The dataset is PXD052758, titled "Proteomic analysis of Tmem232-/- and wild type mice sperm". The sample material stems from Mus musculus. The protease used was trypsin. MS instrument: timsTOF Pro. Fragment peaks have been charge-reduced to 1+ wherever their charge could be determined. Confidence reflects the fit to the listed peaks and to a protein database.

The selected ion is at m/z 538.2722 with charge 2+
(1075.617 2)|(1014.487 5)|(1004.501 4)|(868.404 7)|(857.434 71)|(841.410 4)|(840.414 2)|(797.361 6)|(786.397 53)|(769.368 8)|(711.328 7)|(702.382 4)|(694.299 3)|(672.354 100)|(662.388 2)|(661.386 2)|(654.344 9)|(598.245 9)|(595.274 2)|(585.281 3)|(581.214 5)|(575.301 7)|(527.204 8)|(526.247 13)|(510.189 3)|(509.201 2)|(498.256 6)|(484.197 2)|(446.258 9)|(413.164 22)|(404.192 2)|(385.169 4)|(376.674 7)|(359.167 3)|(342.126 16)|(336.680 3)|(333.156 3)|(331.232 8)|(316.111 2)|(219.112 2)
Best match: AFANPEDALK
Posterior probability: 99%
Modifications: none
Calculated mass: 1074.5346 Da
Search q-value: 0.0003
Organism: Mus musculus
Neutral mass: 1074.530 Da
Explained peaks: b2 at 219.112 | int EDA at 316.111 | y3 at 331.232 | int FAN at 333.156 | y6++ at 336.680 | int PED at 342.126 | b4 at 404.192 | int PEDA at 413.164 | y4 at 446.258 | int PEDAL at 526.247 | y5 at 575.301 | y6-H2O at 654.344 | y6 at 672.354 | y7-NH3 at 769.368 | y7 at 786.397 | y8-NH3 at 840.414 | y8 at 857.434 | y9 at 1004.501